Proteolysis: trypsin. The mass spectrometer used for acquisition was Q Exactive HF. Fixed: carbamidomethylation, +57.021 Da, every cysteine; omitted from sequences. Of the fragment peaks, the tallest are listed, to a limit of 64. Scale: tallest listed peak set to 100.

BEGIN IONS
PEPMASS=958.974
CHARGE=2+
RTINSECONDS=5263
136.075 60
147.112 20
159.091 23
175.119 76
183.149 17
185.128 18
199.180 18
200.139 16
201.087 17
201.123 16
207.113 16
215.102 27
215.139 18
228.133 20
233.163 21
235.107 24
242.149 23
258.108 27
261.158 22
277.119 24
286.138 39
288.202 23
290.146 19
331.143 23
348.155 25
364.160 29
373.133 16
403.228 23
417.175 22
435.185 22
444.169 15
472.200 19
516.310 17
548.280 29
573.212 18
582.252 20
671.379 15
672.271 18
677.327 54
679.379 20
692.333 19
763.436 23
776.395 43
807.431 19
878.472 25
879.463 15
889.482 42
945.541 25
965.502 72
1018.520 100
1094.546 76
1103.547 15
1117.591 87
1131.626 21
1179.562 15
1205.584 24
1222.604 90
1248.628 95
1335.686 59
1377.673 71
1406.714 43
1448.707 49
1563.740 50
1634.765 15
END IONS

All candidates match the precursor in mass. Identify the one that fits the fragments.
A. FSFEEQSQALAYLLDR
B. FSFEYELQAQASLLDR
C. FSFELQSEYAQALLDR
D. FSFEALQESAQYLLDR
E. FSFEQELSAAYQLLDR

FSFEALQESAQYLLDR, labeled D. Matched b and y ions by option: 7 for A, 6 for B, 6 for C, 14 for D and 8 for E.

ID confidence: 99%
Peak labels:
Imm-Y 136.075
y1 175.119
a2 207.113
b2 235.107
y2 290.146
internal FEA 348.155
b3-H2O 364.160
y3 403.228
internal SFEA 435.185
y4 516.310
b5 582.252
b6-H2O 677.327
y5 679.379
y6 807.431
y7 878.472
y8 965.502
y9 1094.546
y10-NH3 1205.584
y10 1222.604
y11 1335.686
y12 1406.714